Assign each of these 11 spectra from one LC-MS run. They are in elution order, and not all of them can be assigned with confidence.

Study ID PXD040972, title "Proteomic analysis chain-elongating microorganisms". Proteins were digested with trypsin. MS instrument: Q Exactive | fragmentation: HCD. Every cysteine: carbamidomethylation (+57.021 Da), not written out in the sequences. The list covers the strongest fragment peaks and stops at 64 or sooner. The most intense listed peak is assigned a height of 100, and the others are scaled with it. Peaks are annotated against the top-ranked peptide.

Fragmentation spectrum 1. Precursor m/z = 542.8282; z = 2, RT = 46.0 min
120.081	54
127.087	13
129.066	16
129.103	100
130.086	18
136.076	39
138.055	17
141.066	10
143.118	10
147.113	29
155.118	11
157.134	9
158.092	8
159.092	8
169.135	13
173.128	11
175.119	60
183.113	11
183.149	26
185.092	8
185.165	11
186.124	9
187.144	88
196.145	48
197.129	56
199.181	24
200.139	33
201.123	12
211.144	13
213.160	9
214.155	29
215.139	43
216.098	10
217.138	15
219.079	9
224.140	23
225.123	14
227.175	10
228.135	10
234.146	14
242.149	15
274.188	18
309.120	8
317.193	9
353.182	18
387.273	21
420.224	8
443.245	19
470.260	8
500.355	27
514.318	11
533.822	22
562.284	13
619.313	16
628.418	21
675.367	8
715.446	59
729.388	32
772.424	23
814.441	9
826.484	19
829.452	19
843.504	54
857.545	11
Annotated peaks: 175.119 = y1 | 274.188 = y2 | 387.273 = y3 | 500.355 = y4 | 628.418 = y5 | 715.446 = y6 | 843.504 = y7 | 242.149 = b2 | 158.092 = y1-17 | 826.484 = y7-17 | 224.140 = b2-18 | 225.123 = b2-17 | 353.182 = b3-17 | 214.155 = a2 | 533.822 = precursor-18^2
Rank 1: QLQSQLLVR (prob. 99%)
Error: +1.7 ppm; Share of listed intensity explained: 29%; Bond coverage: 7 of 8; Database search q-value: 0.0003; Order not shown by the fragments: Q1-L2

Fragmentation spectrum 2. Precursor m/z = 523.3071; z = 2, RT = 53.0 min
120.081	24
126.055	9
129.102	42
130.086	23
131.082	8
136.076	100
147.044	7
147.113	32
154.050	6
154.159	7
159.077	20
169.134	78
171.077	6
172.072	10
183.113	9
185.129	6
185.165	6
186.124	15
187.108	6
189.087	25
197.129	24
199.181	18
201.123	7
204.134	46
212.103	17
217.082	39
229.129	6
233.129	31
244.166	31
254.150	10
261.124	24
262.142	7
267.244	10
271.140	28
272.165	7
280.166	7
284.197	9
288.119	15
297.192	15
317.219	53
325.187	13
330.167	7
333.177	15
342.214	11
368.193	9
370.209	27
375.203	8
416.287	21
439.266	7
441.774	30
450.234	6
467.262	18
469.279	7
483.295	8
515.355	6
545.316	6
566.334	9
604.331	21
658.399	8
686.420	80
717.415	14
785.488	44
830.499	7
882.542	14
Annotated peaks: 147.113 = y1 | 204.134 = y2 | 317.219 = y3 | 416.287 = y4 | 515.355 = y5 | 686.420 = y7 | 785.488 = y8 | 882.542 = y9 | 441.774 = y9^2 | 261.124 = b2 | 129.102 = y1-18 | 130.086 = y1-17 | 186.124 = y2-18 | 187.108 = y2-17 | 233.129 = a2 | 169.134 = int. PV-28 | 172.072 = int. GN | 197.129 = int. PV | 254.150 = int. PVG | 271.140 = int. VGN | 368.193 = int. PVGN | 370.209 = int. VGNV | 467.262 = int. PVGNV | 566.334 = int. PVGNVV | 136.076 = immonium Y
Rank 1: YPVGNVVLGK (prob. 99%)
Error: +2.7 ppm; Share of listed intensity explained: 63%; Bond coverage: 8 of 9; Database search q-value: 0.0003; Order not shown by the fragments: G4-N5

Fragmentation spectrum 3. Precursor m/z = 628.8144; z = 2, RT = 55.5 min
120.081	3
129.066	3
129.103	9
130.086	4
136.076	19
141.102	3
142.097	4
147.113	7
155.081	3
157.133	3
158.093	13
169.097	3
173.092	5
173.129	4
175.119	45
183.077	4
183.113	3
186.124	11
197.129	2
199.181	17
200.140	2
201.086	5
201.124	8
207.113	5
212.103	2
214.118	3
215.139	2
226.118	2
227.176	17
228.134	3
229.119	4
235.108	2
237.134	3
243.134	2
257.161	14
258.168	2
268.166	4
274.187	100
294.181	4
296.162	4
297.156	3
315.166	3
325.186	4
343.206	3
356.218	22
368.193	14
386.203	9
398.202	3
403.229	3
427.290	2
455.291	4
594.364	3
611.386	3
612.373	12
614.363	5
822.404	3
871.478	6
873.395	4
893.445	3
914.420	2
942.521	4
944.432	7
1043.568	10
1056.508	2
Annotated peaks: 147.113 = y1 | 822.404 = y7 | 893.445 = y8 | 1056.508 = y9 | 201.124 = b2 | 129.103 = y1-18 | 130.086 = y1-17 | 183.113 = b2-18 | 173.129 = a2 | 136.076 = immonium Y
Rank 1: LSYATSMENIK (prob. 90%)
Error: +1.9 ppm; Share of listed intensity explained: 13%; Bond coverage: 4 of 10; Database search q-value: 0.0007; Order not shown by the fragments: L1-S2, T5-I10

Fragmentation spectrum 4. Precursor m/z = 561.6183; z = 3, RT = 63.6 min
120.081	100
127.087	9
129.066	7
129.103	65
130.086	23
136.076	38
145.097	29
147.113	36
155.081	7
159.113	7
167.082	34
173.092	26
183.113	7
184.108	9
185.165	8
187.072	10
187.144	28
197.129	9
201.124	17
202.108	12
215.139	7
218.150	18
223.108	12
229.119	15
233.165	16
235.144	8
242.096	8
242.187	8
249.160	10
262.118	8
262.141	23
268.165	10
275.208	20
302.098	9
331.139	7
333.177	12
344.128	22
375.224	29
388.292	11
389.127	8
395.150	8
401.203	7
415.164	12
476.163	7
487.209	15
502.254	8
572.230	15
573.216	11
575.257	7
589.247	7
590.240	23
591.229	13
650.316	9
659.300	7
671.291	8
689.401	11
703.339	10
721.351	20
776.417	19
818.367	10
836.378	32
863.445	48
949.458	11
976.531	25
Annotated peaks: 147.113 = y1 | 275.208 = y2 | 388.292 = y3 | 776.417 = y7 | 863.445 = y8 | 976.531 = y9 | 129.103 = y1-18 | 130.086 = y1-17 | 242.096 = b2-18 | 590.240 = b5-18 | 591.229 = b5-17 | 302.098 = int. GED | 120.081 = immonium F
Rank 1: QMFNSVISSGEDIKK (prob. 90%)
Error: -0.9 ppm; Share of listed intensity explained: 37%; Bond coverage: 6 of 14; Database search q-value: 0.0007; Order not shown by the fragments: Q1-V6, S9-D12

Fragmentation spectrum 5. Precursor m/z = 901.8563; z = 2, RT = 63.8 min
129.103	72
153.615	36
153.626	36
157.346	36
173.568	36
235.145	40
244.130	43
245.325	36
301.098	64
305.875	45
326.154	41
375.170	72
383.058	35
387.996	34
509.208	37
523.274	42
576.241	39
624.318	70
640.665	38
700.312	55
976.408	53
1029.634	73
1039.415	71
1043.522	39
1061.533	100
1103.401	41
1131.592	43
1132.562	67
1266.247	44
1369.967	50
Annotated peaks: 1103.401 = y12 | 244.130 = b2 | 375.170 = b3 | 700.312 = b6
Rank 1: KDMPPMPGGGM[Oxidation]GGMGGM[Oxidation]Y (prob. 25%); KDMPPMPGGGMGGM[Oxidation]GGM[Oxidation]Y (prob. 20%); KDMPPMPGGGM[Oxidation]GGM[Oxidation]GGMY (prob. 10%)
Positional isomers that this scan does not fully resolve.

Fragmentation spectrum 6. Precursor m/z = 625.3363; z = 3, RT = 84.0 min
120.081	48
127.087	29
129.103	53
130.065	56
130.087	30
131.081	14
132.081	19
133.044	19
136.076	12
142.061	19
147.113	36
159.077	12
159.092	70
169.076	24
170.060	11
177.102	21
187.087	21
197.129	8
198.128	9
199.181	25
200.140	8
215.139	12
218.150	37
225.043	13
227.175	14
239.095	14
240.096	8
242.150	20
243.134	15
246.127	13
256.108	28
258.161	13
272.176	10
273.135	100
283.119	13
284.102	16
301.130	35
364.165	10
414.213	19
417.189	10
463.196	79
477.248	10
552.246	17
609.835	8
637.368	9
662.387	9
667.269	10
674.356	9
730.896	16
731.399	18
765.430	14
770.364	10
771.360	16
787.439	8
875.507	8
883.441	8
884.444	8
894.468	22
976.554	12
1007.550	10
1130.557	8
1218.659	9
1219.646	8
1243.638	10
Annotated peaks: 147.113 = y1 | 218.150 = y2 | 662.387 = y6 | 875.507 = y8 | 976.554 = y9 | 1218.659 = y11 | 609.835 = y11^2 | 674.356 = y12^2 | 730.896 = y13^2 | 787.439 = y14^2 | 301.130 = b2 | 414.213 = b3 | 129.103 = y1-18 | 130.087 = y1-17 | 200.140 = y2-18 | 283.119 = b2-18 | 284.102 = b2-17 | 273.135 = a2 | 120.081 = immonium F | 159.092 = immonium W | 731.399 = y13^2 isotope
Rank 1: NWILENQTGRPSFIAK (prob. 99%)
Error: +1.3 ppm; Share of listed intensity explained: 44%; Bond coverage: 9 of 15; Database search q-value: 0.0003; Order not shown by the fragments: N1-W2, N6-Q7, G9-R10, P11-I14

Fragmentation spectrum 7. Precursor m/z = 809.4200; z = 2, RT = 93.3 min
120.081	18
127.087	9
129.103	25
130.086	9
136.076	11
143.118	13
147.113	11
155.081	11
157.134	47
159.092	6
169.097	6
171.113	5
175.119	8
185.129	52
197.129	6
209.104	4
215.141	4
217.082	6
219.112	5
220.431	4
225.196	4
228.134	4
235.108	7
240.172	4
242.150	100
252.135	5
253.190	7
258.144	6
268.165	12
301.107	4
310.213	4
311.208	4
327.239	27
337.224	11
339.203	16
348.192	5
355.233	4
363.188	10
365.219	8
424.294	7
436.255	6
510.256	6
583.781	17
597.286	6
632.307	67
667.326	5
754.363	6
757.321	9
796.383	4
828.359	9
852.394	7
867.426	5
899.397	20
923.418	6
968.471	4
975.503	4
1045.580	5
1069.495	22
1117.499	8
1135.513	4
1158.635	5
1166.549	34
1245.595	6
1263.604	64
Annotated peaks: 147.113 = y1 | 363.188 = y3 | 510.256 = y4 | 597.286 = y5 | 757.321 = y6 | 828.359 = y7 | 899.397 = y8 | 1069.495 = y10 | 1166.549 = y11 | 583.781 = y11^2 | 1263.604 = y12 | 632.307 = y12^2 | 185.129 = b2 | 242.150 = b3 | 355.233 = b4 | 129.103 = y1-18 | 130.086 = y1-17 | 258.144 = y2-18 | 1245.595 = y12-18 | 337.224 = b4-18 | 157.134 = a2 | 327.239 = a4 | 127.087 = int. PG-28 | 143.118 = int. LG-28 | 155.081 = int. PG | 171.113 = int. LG | 217.082 = int. SE | 235.108 = int. SF | 252.135 = int. PPG | 268.165 = int. GLP | 339.203 = int. PGIA | 365.219 = int. GLPP | 436.255 = int. PPGIA | 120.081 = immonium F
Rank 1: ALGLPPGIAACSFSEK (prob. 99%)
Error: +1.4 ppm; Share of listed intensity explained: 81%; Bond coverage: 12 of 15; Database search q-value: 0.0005; Order not shown by the fragments: A1-L2, G7-I8, S14-E15

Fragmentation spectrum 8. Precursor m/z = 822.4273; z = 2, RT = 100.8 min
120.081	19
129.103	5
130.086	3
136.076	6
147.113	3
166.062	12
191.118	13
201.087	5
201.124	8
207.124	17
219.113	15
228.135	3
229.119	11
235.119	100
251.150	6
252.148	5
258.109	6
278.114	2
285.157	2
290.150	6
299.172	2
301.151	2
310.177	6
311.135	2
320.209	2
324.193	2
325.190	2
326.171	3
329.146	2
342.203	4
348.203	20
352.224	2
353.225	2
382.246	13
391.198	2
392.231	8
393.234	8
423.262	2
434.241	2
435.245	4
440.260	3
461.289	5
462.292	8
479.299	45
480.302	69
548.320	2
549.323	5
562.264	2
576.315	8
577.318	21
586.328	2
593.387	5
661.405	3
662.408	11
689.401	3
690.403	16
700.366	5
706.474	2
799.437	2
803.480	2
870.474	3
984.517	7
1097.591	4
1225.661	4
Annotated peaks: 147.113 = y1 | 310.177 = y2 | 423.262 = y3 | 586.328 = y4 | 700.366 = y5 | 799.437 = y6 | 870.474 = y7 | 984.517 = y8 | 1097.591 = y9 | 1225.661 = y11 | 219.113 = b2 | 290.150 = b3 | 129.103 = y1-18 | 130.086 = y1-17 | 576.315 = y10-17^2 | 191.118 = a2 | 120.081 = immonium F | 136.076 = immonium Y
Rank 1: AFAEGAINAVNYIYK (prob. 99%)
Error: +2.8 ppm; Share of listed intensity explained: 20%; Bond coverage: 12 of 14; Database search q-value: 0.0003; Order not shown by the fragments: A1-F2, G5-A6

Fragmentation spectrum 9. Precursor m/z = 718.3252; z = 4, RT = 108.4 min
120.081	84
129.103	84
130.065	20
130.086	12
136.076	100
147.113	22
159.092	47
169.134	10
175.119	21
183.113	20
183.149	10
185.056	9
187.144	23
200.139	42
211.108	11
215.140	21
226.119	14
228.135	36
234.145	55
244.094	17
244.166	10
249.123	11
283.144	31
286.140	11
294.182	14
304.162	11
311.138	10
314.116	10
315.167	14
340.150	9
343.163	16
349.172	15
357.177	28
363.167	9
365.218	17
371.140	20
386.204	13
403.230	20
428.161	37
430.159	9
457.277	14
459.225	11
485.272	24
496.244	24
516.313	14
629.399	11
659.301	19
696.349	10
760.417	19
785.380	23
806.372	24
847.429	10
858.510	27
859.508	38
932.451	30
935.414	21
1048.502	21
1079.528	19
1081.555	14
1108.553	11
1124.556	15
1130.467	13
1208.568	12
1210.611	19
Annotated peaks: 147.113 = y1 | 234.145 = y2 | 349.172 = y3 | 496.244 = y4 | 659.301 = y5 | 806.372 = y6 | 935.414 = y7 | 1048.502 = y8 | 696.349 = y11^2 | 200.139 = b2 | 315.167 = b3 | 386.204 = b4 | 485.272 = b5 | 1130.467 = b11 | 129.103 = y1-18 | 130.086 = y1-17 | 183.113 = b2-17 | 457.277 = a5 | 244.094 = int. QD | 283.144 = int. FY-28 | 286.140 = int. DAV | 311.138 = int. FY | 343.163 = int. VQD | 120.081 = immonium F | 136.076 = immonium Y | 159.092 = immonium W
Rank 1: AKDAVQDDDGDYWTNKLEFYFDSK (prob. 99%)
Error: -0.1 ppm; Share of listed intensity explained: 54%; Bond coverage: 14 of 23; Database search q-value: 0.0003; Order not shown by the fragments: A1-K2, Q6-D11, Y12-W13, T14-K16
Probable co-eluting peptide: INEFFGSFEAFK/2 at m/z 718.35, with 228.135 = b2 | 294.182 = y2 | 357.177 = b3 | 365.218 = y3 | 785.380 = y7 | 932.451 = y8 | 1079.528 = y9 | 1208.568 = y10

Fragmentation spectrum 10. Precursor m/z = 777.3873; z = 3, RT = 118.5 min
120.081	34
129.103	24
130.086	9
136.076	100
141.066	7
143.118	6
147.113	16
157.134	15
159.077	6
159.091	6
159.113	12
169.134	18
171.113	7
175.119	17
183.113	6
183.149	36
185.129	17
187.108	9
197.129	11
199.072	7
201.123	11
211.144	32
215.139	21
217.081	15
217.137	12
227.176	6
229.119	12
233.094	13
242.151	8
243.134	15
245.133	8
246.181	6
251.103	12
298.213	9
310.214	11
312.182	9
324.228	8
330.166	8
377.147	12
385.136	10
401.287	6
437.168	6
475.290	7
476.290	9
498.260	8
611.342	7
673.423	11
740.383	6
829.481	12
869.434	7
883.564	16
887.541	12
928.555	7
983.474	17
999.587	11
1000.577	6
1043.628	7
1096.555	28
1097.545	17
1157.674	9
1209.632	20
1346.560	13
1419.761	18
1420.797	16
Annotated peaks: 175.119 = y1 | 312.182 = y2 | 498.260 = y3 | 611.342 = y4 | 740.383 = y5 | 869.434 = y6 | 983.474 = y7 | 1096.555 = y8 | 1209.632 = y9 | 1419.761 = y11 | 437.168 = b4 | 159.077 = a2 | 324.228 = int. PII | 330.166 = int. SEI | 136.076 = immonium Y | 159.091 = immonium W
Rank 1: ADYSEIMTPIILNEELWHR (prob. 99%)
Error: -0.5 ppm; Share of listed intensity explained: 31%; Bond coverage: 11 of 18; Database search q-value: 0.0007; Order not shown by the fragments: A1-S4, E5-T8, P9-I10

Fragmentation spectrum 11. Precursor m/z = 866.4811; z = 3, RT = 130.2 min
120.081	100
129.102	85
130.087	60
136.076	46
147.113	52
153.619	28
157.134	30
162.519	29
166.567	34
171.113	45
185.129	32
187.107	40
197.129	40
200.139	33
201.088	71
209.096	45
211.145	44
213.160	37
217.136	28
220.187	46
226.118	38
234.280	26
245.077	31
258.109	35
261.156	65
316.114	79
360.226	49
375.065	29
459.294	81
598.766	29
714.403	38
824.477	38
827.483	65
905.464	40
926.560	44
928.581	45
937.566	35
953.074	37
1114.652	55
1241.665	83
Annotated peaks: 147.113 = y1 | 261.156 = y2 | 360.226 = y3 | 459.294 = y4 | 928.581 = y9 | 1114.652 = y11 | 714.403 = b6 | 827.483 = b7 | 926.560 = b8 | 1241.665 = b11 | 129.102 = y1-18 | 130.087 = y1-17 | 258.109 = int. GEA | 316.114 = int. AED
Rank 1: M[Oxidation]SRPLLIVAEDIEGEALATLVVNK (prob. 90%)
Error: +2.6 ppm; Share of listed intensity explained: 45%; Bond coverage: 10 of 23; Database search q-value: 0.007; Order not shown by the fragments: M1-L6, A9-D11, I12-E13, G14-E15, A16-L20